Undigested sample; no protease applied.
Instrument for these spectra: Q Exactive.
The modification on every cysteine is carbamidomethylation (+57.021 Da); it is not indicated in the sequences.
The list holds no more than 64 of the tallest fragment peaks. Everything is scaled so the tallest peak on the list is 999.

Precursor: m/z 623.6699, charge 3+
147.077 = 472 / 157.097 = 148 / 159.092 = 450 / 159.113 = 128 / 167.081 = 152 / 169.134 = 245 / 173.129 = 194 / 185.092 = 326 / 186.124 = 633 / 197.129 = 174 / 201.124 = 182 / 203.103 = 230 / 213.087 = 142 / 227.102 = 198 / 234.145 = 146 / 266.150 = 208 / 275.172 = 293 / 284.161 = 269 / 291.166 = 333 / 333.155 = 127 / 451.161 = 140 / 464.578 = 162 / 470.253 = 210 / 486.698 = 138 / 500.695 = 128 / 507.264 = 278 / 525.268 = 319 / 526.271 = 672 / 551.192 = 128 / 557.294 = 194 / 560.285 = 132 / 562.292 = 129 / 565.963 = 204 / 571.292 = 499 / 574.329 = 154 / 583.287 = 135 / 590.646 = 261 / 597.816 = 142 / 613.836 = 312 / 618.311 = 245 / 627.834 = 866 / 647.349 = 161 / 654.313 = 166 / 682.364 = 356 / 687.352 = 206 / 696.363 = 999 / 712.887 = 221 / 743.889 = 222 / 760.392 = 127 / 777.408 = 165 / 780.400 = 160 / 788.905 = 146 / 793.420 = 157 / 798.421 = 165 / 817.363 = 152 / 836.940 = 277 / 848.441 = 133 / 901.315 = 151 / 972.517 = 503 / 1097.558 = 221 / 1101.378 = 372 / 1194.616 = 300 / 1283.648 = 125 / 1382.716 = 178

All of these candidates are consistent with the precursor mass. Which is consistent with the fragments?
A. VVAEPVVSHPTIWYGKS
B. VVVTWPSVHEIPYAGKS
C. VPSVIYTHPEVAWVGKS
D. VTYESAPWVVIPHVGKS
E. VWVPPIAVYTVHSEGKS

Answer: C

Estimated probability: 0.99
Labelled peaks: 234.145 (y2) | 291.166 (y3) | 647.349 (y6) | 972.517 (y9) | 687.352 (y12^2) | 743.889 (y13^2) | 793.420 (y14^2) | 836.940 (y15^2) | 590.646 (y16^3) | 197.129 (b2) | 284.161 (b3) | 562.292 (b10^2) | 266.150 (b3-H2O) | 169.134 (a2) | 583.287 (int. PEVAW) | 159.092 (immonium W)